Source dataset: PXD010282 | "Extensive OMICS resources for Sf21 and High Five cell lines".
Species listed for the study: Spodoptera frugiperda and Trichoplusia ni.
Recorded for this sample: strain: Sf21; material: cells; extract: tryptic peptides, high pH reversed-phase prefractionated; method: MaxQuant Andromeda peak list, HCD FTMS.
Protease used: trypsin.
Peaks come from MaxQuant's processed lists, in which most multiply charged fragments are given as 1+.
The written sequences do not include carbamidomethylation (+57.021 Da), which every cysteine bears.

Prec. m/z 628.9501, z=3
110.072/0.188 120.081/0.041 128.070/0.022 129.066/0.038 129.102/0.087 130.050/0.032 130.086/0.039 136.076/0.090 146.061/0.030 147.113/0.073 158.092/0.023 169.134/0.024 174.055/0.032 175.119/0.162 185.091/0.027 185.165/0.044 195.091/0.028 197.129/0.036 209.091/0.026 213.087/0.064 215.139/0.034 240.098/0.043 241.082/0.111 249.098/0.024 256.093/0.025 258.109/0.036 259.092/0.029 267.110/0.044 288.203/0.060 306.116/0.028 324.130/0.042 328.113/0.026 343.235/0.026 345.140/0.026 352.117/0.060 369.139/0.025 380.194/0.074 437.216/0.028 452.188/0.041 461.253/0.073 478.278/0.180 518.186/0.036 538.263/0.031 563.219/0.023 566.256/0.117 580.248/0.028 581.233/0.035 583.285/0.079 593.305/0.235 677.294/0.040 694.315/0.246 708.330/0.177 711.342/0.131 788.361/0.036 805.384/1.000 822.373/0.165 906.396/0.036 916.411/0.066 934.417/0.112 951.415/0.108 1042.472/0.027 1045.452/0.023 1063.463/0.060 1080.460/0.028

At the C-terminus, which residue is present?
Arginine, symbol R.

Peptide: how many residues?
Residues: 15.

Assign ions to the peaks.
175.119 is y_1, 288.203 is y_2, 478.278 is y_3, 593.305 is y_4, 708.330 is y_5, 805.384 is y_6, 934.417 is y_7, 1063.463 is y_8, 380.194 is b_3, 437.216 is b_4, 566.256 is b_5, 694.315 is b_6, 822.373 is b_7, 951.415 is b_8, 1080.460 is b_9, 158.092 is y_1-NH3, 461.253 is y_3-NH3, 788.361 is y_6-NH3, 916.411 is y_7-H2O, 1045.452 is y_8-H2O, 677.294 is b_6-NH3, 215.139 is a_2, 538.263 is a_5, 185.091 is int PD-CO, 213.087 is int PD, 240.098 is int EQ-H2O, 241.082 is int EE-H2O, 249.098 is int EH-H2O, 258.109 is int EQ, 259.092 is int EE, 267.110 is int EH, 324.130 is int EHG, 328.113 is int PDD, 452.188 is int HGEQ, 518.186 is int PDDW(+3.99), 110.072 is H immonium

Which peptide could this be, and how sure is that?
* IEHGEQQEEPDDW(+3.99)LR (0.90)

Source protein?
Alpha-1,4 glucan phosphorylase (LOC118265182, A0A9R0EH32, Spodoptera frugiperda), residues 170 to 184 (not unique: other genes encoding it, 2).

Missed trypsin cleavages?
No site was missed.